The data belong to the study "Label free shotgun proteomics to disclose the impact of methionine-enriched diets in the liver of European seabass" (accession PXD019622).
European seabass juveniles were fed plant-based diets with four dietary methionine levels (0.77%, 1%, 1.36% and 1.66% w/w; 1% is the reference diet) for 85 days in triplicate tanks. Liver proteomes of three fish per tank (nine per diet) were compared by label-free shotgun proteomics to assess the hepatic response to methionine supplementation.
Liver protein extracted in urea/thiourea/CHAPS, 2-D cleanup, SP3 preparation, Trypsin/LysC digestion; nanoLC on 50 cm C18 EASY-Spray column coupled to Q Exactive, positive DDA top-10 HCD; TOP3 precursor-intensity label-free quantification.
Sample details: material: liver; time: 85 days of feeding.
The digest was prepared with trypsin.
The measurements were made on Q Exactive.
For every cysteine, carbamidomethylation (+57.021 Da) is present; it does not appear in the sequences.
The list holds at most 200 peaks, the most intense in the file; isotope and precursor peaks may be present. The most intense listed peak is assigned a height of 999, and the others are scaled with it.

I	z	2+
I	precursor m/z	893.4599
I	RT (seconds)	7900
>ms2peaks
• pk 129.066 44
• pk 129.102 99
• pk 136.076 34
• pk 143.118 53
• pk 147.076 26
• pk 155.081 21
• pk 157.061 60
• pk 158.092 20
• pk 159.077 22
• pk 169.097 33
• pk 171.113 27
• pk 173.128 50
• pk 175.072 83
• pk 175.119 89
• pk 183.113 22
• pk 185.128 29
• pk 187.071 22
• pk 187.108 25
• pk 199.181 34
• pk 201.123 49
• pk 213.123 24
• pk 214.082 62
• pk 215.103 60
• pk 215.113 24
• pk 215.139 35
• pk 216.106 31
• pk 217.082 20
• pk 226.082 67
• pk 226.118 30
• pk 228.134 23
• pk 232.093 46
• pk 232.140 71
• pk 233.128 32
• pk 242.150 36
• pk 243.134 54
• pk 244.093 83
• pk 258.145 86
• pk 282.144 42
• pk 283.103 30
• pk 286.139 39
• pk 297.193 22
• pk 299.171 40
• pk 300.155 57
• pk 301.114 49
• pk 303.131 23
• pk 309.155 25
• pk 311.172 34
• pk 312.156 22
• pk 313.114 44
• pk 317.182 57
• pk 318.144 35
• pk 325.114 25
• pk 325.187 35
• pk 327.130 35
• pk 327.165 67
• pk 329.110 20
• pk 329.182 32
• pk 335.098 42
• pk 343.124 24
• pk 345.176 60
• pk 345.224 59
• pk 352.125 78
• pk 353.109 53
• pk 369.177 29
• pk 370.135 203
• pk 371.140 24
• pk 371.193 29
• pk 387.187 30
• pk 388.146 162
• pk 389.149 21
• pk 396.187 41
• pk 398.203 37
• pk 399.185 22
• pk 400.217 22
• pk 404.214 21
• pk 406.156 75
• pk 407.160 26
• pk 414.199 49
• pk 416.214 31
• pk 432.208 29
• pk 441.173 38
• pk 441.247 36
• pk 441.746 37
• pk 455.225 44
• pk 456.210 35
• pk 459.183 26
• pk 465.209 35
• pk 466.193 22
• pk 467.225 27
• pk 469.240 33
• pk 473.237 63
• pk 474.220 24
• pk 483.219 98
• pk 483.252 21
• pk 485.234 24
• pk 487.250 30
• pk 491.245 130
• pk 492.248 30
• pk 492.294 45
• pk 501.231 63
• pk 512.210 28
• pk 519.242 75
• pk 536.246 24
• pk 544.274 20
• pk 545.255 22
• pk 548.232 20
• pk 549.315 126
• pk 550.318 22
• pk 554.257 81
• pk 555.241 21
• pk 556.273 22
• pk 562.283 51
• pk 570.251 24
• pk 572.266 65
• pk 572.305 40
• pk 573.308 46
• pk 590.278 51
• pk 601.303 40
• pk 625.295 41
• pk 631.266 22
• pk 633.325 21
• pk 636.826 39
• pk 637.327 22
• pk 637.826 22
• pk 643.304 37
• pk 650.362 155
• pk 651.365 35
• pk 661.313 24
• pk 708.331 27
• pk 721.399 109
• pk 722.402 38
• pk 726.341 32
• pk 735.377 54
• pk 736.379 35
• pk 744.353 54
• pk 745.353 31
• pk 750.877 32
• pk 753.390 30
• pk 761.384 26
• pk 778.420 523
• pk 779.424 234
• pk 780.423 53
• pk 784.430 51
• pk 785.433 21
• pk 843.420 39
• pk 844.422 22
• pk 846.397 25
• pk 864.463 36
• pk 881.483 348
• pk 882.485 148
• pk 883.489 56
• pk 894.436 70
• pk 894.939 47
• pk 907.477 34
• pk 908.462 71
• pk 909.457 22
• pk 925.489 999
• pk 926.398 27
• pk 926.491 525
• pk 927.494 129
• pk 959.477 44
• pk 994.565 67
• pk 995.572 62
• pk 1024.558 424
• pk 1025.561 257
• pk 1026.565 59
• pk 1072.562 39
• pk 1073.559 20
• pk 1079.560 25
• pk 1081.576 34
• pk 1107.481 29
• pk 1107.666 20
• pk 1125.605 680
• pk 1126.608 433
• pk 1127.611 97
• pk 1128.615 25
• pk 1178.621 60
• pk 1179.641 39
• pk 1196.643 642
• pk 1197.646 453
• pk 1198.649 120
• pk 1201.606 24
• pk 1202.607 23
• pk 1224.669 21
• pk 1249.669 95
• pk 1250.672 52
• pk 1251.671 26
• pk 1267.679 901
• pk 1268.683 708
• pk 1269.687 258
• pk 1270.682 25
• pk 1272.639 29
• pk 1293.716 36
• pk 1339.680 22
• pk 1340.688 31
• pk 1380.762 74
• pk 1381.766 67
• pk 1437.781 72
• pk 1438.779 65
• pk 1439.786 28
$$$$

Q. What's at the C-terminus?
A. Arginine (R)

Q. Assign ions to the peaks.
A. 175.119 -> y1 +R, 232.140 -> y2 +G, 345.224 -> y3 +L, 492.294 -> y4 +F, 549.315 -> y5 +G, 650.362 -> y6 +T, 721.399 -> y7 +A, 778.420 -> y8 +G, 925.489 -> y9 +F, 1024.558 -> y10 +V, 1125.605 -> y11 +T, 1196.643 -> y12 +A, 1267.679 -> y13 +A, 1380.762 -> y14 +I, 1437.781 -> y15 +G, 175.072 -> b2 +SS, 406.156 -> b5 +SSG, 519.242 -> b6 +I, 590.278 -> b7 +A, 661.313 -> b8 +A, 158.092 -> y1-NH3, 215.113 -> y2-NH3, 907.477 -> y9-H2O, 908.462 -> y9-NH3, 1178.621 -> y12-H2O, 1249.669 -> y13-H2O, 157.061 -> b2-H2O, 244.093 -> b3-H2O, 388.146 -> b5-H2O, 501.231 -> b6-H2O, 572.266 -> b7-H2O, 643.304 -> b8-H2O, 744.353 -> b9-H2O, 843.420 -> b10-H2O, 147.076 -> a2, 491.245 -> a6, 562.283 -> a7, 129.066 -> int GA, 143.118 -> int GI-CO, 159.077 -> int TG, 171.113 -> int GI, 173.128 -> int TV-CO, 183.113 -> int TV-H2O, 185.128 -> int IA, 201.123 -> int TV, 214.082 -> int SSG-H2O, 232.093 -> int SSG, 242.150 -> int GIA, 258.145 -> int SGI, 329.182 -> int SGIA, 345.176 -> int SSGI, 389.149 -> b5-H2O iso1, 407.160 -> b5 iso1, 492.248 -> a6 iso1, 550.318 -> y5 iso1, 651.365 -> y6 iso1, 722.402 -> y7 iso1, 745.353 -> b9-H2O iso1, 779.424 -> y8 iso1, 780.423 -> y8 iso2, 844.422 -> b10-H2O iso1, 926.491 -> y9 iso1, 927.494 -> y9 iso2, 1025.561 -> y10 iso1, 1026.565 -> y10 iso2, 1126.608 -> y11 iso1, 1127.611 -> y11 iso2, 1128.615 -> y11 iso3, 1197.646 -> y12 iso1, 1198.649 -> y12 iso2, 1250.672 -> y13-H2O iso1, 1251.671 -> y13-H2O iso2, 1268.683 -> y13 iso1, 1269.687 -> y13 iso2, 1270.682 -> y13 iso3, 1381.766 -> y14 iso1, 1438.779 -> y15 iso1, 1439.786 -> y15 iso2

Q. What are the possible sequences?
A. SSSSGIAATVFGATGFLGR
Confidence in the match: 99%